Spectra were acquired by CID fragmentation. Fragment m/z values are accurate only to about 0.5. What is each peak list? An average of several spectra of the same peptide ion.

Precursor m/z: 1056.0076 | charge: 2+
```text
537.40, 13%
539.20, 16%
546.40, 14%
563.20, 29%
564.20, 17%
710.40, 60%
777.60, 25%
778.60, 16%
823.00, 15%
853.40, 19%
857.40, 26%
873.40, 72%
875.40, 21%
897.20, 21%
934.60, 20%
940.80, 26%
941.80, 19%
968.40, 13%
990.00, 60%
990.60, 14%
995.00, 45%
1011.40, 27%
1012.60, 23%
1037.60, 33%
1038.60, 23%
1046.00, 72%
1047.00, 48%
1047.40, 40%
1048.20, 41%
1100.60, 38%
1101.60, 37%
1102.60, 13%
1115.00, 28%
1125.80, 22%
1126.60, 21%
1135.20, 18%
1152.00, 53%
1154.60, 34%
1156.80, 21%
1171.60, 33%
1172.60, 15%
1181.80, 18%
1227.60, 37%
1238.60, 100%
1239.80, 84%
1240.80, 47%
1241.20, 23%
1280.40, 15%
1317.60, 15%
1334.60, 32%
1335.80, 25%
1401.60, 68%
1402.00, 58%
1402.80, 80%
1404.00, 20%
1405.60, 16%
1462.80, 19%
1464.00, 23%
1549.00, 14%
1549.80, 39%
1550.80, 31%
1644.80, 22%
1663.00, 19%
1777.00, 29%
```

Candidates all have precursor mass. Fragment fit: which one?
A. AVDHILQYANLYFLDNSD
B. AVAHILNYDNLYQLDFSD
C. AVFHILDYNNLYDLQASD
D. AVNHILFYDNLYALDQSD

The answer is A. Number of matched b and y ions: 15 for A, 1 for B, 4 for C and 3 for D.

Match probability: 99%
Peak identities: 1238.60 -> b11, 873.40 -> y7, 710.40 -> y6, 1047.40 -> parent-H2O++, 1100.60 -> y9, 1171.60 -> y10, 1334.60 -> y11, 1777.00 -> b15, 563.20 -> y5, 777.60 -> b7, 1462.80 -> y12, 778.60 -> b7 iso1, 1172.60 -> y10 iso1, 1317.60 -> y11-NH3, 1549.00 -> b13